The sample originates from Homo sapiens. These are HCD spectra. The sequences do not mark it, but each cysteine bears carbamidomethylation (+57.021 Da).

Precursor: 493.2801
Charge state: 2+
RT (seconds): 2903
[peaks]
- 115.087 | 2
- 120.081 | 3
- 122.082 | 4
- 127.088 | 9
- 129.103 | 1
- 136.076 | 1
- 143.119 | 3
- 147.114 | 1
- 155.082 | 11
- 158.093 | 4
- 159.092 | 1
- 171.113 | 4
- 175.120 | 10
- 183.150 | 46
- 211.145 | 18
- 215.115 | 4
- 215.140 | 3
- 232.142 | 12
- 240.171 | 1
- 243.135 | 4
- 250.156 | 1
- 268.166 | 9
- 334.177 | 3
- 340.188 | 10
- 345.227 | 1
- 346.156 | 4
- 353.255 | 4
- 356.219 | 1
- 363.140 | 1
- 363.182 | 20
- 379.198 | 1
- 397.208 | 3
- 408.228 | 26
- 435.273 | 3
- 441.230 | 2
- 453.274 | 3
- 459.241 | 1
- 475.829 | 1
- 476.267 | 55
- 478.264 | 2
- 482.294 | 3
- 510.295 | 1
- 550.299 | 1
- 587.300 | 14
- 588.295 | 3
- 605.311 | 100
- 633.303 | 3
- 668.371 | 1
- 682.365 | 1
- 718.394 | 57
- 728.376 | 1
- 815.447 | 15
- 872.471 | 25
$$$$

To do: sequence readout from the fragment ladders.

Neutral mass 984.546 Da (precursor m/z 493.2801, 2+).

Here is the y series, read from the C-terminus and starting from water plus a proton (19.018):
y1 175.120: +156.102 = R
y2 232.142: +57.022 = G
y3 363.182: +131.040 = M
y4 476.267: +113.085 = L/I
y5 605.311: +129.044 = E
y6 718.394: +113.083 = L/I
y7 815.447: +97.053 = P
y8 872.471: +57.024 = G
Difference between MH+ and the last y ion: 113.08 = L/I

We read the b series from the N-terminus, starting from a proton (1.007):
b2 171.113: +170.106 = possibly A + V, or G + L/I
b3 268.166: +97.053 = P
b5 510.295: +242.129 = possibly E + L/I, or K + N

So the match is LGPLELMGR, and its mass works out to 984.543 Da. Caveat: nothing in these steps tells L from I.

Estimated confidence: 0.99
Peaks accounted for:
175.120 → y1
232.142 → y2
363.182 → y3
476.267 → y4
605.311 → y5
718.394 → y6
815.447 → y7
408.228 → y7^2
872.471 → y8
171.113 → b2
268.166 → b3
510.295 → b5
158.093 → y1-NH3
215.115 → y2-NH3
346.156 → y3-NH3
459.241 → y4-NH3
587.300 → y5-H2O
250.156 → b3-H2O
143.119 → a2
240.171 → a3
127.088 → int(GP-CO)
155.082 → int(GP)
183.150 → int(PL-CO)
211.145 → int(PL)
215.140 → int(LE-CO)
243.135 → int(LE)
340.188 → int(PLE)
356.219 → int(LEL)
397.208 → int(GPLE)
453.274 → int(PLEL)